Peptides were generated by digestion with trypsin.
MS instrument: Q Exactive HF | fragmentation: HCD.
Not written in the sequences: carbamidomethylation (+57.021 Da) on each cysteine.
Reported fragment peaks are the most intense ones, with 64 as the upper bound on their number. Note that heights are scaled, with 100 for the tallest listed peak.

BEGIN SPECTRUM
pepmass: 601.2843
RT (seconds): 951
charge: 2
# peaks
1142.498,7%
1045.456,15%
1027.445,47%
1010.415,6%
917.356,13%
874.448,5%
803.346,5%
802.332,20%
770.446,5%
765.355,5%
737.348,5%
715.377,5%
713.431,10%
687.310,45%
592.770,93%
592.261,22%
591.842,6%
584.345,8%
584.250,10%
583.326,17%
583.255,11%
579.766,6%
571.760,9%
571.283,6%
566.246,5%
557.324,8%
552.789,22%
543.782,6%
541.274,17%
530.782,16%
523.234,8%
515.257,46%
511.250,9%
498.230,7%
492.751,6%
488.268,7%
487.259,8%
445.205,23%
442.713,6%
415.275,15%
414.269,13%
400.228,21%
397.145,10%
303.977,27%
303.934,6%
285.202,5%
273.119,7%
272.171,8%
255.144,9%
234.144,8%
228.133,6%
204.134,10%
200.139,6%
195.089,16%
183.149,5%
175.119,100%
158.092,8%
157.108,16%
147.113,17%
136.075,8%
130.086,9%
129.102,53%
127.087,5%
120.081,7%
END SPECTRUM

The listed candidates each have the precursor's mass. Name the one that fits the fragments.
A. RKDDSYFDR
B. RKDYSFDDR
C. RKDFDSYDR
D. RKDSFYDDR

Answer: A, RKDDSYFDR.

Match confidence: secure
Peaks accounted for:
175.119 y1 +R
687.310 y5
802.332 y6 +D
917.356 y7 +D
1045.456 y8 +K
523.234 y8(2+)
285.202 b2 +RK
400.228 b3 +D
515.257 b4 +D
765.355 b6 +SY
1027.445 b8 +FD
157.108 y1-H2O
158.092 y1-NH3
273.119 y2-NH3
583.255 y4-NH3
498.230 b4-NH3
1010.415 b8-NH3
487.259 a4
592.770 prec-NH3(2+)
120.081 immonium F
136.075 immonium Y